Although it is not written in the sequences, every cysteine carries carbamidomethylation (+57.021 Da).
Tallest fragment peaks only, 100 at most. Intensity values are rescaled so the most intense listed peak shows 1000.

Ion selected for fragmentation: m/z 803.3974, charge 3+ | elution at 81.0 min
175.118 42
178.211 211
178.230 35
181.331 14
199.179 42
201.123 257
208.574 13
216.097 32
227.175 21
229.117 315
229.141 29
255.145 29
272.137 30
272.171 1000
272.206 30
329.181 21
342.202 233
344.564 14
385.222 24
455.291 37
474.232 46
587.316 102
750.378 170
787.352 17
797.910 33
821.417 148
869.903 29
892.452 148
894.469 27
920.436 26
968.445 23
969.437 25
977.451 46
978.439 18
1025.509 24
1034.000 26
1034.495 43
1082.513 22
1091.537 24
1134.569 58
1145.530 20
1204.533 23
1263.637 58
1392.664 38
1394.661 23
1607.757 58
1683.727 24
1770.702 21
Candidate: DLLLNTMSQEEK[+114.0429]AAYLSDPR (prob. 99%)
PTMs: a diglycine remnant of ubiquitin on K12
Chemical formula: C102H166N28O37S
Theoretical neutral mass: 2407.1689 Da
Matched intensity: 82%
Cleavages seen: 16 of 19
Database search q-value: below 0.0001
Taxon: Homo sapiens
Precursor neutral mass: 2407.170 Da
Order taken from the database: D1-L2, S8-Q9, S17-D18
Annotation:
175.12 y1
272.17 y2
474.23 y4
587.32 y5
750.38 y6
821.42 y7
892.45 y8
1134.57 y9
1263.64 y10
1392.66 y11
1607.76 y13
869.90 y14^2+
920.44 y15^2+
977.45 y16^2+
1034.00 y17^2+
229.12 b2
342.20 b3
455.29 b4
1145.53 b10
255.15 y2-NH3
968.45 y16-H2O^2+
201.12 a2
199.18 int(LL-CO)
216.10 int(NT)
227.18 int(LL)
329.18 int(LNT)
385.22 int(K[+114.0429]AA)
1034.50 y17^2+ isotope

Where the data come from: The analysed material came from Homo sapiens. Experimental condition: strain: HEK293T; material: cells; genotype: mysterin ATPase mutant (K2426A/K2775A) overexpression; extract: K-ε-GG ubiquitin remnant peptide enrichment. Peptides were generated by digestion with trypsin. Which instrument and fragmentation? Orbitrap Fusion Lumos and HCD.